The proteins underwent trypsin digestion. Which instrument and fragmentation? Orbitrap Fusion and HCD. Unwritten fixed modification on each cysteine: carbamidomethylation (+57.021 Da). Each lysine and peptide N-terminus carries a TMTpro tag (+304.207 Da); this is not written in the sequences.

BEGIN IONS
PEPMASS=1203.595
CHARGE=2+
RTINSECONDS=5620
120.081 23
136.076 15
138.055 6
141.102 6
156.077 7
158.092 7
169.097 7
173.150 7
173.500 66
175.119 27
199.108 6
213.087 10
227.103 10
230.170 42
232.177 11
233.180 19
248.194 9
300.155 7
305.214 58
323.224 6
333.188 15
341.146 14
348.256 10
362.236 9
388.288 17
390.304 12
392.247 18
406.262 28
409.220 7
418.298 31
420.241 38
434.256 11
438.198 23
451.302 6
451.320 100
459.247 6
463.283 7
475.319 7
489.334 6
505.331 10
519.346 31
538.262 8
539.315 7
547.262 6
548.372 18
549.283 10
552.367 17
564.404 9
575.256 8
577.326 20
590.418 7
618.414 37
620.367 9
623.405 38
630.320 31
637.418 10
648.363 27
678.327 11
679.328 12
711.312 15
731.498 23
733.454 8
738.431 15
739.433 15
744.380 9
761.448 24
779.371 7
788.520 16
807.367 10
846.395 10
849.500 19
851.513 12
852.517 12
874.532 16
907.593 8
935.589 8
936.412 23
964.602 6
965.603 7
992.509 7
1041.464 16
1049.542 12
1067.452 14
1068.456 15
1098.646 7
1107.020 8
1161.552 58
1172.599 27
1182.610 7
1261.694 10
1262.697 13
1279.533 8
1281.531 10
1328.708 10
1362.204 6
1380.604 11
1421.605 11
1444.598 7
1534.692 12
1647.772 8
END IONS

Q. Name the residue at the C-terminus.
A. Lysine (K).

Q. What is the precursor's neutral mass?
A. The m/z less the proton mass (1.00728), all multiplied by 2, is 2405.175 Da.

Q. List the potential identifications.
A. DEEEEMM[Oxidation]EVLLDATK, 98%

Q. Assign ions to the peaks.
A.
451.320,y1
305.214,cleaved tag
623.405,y3
420.241,b1
936.412,b5
392.247,a1
552.367,y2
1068.456,b6 iso1
738.431,y4
1067.452,b6
852.517,y5 iso1
851.513,y5
678.327,b3
549.283,b2
807.367,b4
1279.533,b8-CH4SO
779.371,a4
964.602,y6

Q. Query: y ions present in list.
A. y1, y2, y3, y4, y5 and y6.

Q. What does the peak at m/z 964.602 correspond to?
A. The peak at m/z 964.602 belongs to y6, i.e. the last 6 residues (LLDATK), charge 1+.